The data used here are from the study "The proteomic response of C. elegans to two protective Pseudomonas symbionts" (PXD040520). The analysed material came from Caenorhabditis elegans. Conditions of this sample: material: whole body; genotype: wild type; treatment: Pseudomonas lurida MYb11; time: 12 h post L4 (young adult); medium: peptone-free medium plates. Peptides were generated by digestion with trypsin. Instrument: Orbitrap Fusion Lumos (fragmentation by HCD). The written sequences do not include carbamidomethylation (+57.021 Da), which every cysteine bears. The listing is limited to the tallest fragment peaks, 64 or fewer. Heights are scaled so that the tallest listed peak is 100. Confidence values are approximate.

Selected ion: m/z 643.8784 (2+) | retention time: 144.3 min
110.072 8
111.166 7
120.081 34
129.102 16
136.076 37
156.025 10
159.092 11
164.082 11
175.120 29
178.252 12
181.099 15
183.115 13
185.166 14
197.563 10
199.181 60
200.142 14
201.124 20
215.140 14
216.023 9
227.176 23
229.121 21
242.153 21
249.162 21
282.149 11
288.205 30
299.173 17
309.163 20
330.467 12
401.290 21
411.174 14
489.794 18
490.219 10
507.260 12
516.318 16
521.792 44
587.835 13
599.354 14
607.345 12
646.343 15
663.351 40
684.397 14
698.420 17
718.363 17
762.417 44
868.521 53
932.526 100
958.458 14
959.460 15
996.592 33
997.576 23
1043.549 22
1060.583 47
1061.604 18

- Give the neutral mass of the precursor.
  From (m/z − 1.00728) × 2 we get 1285.742 Da.

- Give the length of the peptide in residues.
  Its length is 11 residues.

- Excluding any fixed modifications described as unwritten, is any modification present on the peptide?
  Yes. The peptide carries the following: oxidation on M7.

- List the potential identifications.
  {"ILQGLVM(ox)DILR": 0.99}

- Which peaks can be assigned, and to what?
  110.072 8 ?
111.166 7 ?
120.081 34 ?
129.102 16 ?
136.076 37 ?
156.025 10 ?
159.092 11 ?
164.082 11 ?
175.120 29 y1
178.252 12 ?
181.099 15 ?
183.115 13 ?
185.166 14 ?
197.563 10 ?
199.181 60 a2
200.142 14 ?
201.124 20 int. DI-CO
215.140 14 ?
216.023 9 ?
227.176 23 b2
229.121 21 int. DI
242.153 21 int. LQ
249.162 21 ?
282.149 11 ?
288.205 30 y2
299.173 17 int. LQG
309.163 20 ?
330.467 12 ?
401.290 21 y3
411.174 14 ?
489.794 18 ?
490.219 10 ?
507.260 12 ?
516.318 16 y4
521.792 44 y9-H2O 2+
587.835 13 ?
599.354 14 y5-CH4SO
607.345 12 ?
646.343 15 ?
663.351 40 y5
684.397 14 ?
698.420 17 y6-CH4SO
718.363 17 ?
762.417 44 y6
868.521 53 ?
932.526 100 y8
958.458 14 ?
959.460 15 ?
996.592 33 y9-CH4SO
997.576 23 ?
1043.549 22 y9-NH3
1060.583 47 y9
1061.604 18 ?

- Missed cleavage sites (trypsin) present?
  None.

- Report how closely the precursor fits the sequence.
  A theoretical m/z of 643.8787 puts the error at -0.4 ppm.

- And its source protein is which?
  Coatomer subunit beta (copb-1, Q9TYL9), residues 318 to 328.

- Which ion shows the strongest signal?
  It is y8 at m/z 932.526: the last 8 residues (GLVMDILR), charge 1+.